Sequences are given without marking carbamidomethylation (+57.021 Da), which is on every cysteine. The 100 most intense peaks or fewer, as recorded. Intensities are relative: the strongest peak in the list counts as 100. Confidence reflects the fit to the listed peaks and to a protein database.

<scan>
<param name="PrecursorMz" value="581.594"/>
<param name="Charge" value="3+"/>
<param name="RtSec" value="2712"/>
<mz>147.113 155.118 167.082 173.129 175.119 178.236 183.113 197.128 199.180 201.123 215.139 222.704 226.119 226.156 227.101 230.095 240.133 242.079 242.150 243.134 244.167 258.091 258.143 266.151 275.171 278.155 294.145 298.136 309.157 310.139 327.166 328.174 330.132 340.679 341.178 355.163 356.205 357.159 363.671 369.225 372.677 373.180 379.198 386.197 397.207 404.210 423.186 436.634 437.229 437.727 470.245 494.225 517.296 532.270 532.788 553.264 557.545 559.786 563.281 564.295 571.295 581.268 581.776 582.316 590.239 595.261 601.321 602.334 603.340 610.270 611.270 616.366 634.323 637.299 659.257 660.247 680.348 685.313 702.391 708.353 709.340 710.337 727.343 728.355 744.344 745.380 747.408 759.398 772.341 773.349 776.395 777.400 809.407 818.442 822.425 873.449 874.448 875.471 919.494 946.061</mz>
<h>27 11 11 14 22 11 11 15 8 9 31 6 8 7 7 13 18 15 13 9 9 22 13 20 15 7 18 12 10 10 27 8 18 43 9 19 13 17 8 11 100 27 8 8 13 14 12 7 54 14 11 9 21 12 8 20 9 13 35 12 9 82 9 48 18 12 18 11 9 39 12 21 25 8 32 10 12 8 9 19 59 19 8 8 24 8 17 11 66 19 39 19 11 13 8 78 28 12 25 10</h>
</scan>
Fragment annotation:
y1 +K	147.11
y2 +Q	275.17
y3 +E	404.21
y4 +L	517.30
y5 +V	616.37
y6 +C	776.40
y7 +P	873.45
y7++	437.23
b5	590.24
y2-NH3	258.14
b6-H3PO4	659.26
b6-H3PO4++	330.13
b7-H3PO4	772.34
internal-RGN	328.17
internal-PCV	357.16
internal-LPCV	470.25
internal-PCVLEQ	727.34
y7++ M+1	437.73
b7-H3PO4 M+1	773.35
y6 M+1	777.40
y7 M+1	874.45
Best hit: M(ox)DRGNS(ph)LPCVLEQK
Confidence: 99%
Modified residues: oxidation on M1 and phosphorylation on S6 | Explained intensity: 29% | From protein: Dematin (Dmtn, Q9WV69) | Organism: Mus musculus | Precursor neutral mass: 1741.760 Da

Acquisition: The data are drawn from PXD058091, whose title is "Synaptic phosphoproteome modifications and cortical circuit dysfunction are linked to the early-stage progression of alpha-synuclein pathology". organism=Mus musculus. The digesting enzyme was trypsin. Run on Orbitrap Fusion Lumos, fragmented with HCD.